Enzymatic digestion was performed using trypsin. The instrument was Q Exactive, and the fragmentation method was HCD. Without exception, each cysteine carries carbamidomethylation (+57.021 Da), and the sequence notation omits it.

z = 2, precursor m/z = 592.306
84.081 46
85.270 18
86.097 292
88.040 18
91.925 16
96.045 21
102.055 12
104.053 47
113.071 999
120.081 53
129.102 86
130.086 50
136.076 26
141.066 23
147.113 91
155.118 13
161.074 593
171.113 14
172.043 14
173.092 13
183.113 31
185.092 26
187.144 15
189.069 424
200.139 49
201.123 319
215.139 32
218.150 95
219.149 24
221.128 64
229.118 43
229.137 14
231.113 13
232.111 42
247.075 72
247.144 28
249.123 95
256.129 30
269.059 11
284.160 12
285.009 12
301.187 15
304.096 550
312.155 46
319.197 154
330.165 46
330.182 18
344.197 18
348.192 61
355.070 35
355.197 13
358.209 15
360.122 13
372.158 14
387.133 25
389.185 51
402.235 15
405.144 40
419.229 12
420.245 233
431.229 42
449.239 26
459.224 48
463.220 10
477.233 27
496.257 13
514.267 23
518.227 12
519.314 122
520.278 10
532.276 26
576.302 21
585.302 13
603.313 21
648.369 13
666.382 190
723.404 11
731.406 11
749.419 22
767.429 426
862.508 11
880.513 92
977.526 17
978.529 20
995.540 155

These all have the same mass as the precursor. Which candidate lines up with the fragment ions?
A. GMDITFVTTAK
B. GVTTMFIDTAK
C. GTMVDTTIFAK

A, that is, GMDITFVTTAK. Number of matched b and y ions: 12 for A, 4 for B and 3 for C.

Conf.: 0.99
Fragment matches: 84.081 (immonium K-NH3), 86.097 (immonium L/I), 88.040 (immonium D), 104.053 (immonium M), 120.081 (immonium F), 129.102 (y1-H2O), 130.086 (y1-NH3), 147.113 (y1), 161.074 (a2), 173.092 (internal-TA), 187.144 (internal-IT-CO), 189.069 (b2), 200.139 (y2-H2O), 201.123 (y2-NH3), 215.139 (internal-IT), 218.150 (y2), 219.149 (internal-FV-CO), 221.128 (internal-TF-CO), 229.118 (internal-DI), 231.113 (internal-TF-H2O), 247.075 (internal-MD), 247.144 (internal-FV), 249.123 (internal-TF), 301.187 (y3-H2O), 304.096 (b3), 312.155 (internal-DIT-H2O), 319.197 (y3), 330.165 (internal-DIT), 330.182 (internal-TFV-H2O), 348.192 (internal-TFV), 402.235 (y4-H2O), 420.245 (y4), 449.239 (internal-TFVT), 477.233 (internal-DITF), 518.227 (b5), 519.314 (y5), 648.369 (y6-H2O), 666.382 (y6), 749.419 (y7-H2O), 767.429 (y7), 862.508 (y8-H2O), 880.513 (y8), 977.526 (y9-H2O), 978.529 (y9-H2O 13C), 995.540 (y9)